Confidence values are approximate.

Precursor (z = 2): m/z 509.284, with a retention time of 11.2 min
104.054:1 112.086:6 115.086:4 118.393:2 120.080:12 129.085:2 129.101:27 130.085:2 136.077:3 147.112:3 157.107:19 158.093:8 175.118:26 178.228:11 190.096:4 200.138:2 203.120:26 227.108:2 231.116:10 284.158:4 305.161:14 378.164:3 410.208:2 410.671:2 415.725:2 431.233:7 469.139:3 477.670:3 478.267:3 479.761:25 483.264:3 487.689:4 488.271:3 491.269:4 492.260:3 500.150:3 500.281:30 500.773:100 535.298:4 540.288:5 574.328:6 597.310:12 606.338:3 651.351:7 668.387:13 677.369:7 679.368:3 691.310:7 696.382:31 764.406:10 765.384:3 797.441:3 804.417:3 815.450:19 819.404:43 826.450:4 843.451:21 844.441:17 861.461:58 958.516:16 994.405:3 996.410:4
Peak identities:
m/z 175.118: y1 +R
m/z 535.298: y5
m/z 606.338: y6 +A
m/z 677.369: y7 +A
m/z 764.406: y8 +S
m/z 861.461: y9 +P
m/z 431.233: y9++
m/z 483.264: b5
m/z 540.288: b6 +G
m/z 597.310: b7 +G
m/z 696.382: b8 +V
m/z 843.451: b9 +F
m/z 157.107: y1-H2O
m/z 158.093: y1-NH3
m/z 305.161: y2-NH3
m/z 844.441: y9-NH3
m/z 668.387: a8
m/z 815.450: a9
m/z 500.281: p-H2O++
m/z 500.773: p-NH3++
m/z 112.086: Imm-R-NH3
m/z 120.080: Imm-F
Match: RPSAAGGVFR
Certainty: 99%
Molecular formula: C44H72N16O12; Explained intensity: 62%; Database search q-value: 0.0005; Protein match: Uncharacterized protein (I4F81_000496, A0ACC3BIZ8); Protein positions: 235-244; Precursor neutral mass: 1016.553 Da; Order taken from the database: none

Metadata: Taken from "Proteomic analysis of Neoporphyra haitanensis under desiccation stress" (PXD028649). Sampled organism(s): Pyropia haitanensis. Experimental condition: material: thalli; treatment: desiccation to 5% relative water content. The proteins had been digested by trypsin. The fragmentation method was HCD, and the measurements were made on Orbitrap Fusion Lumos.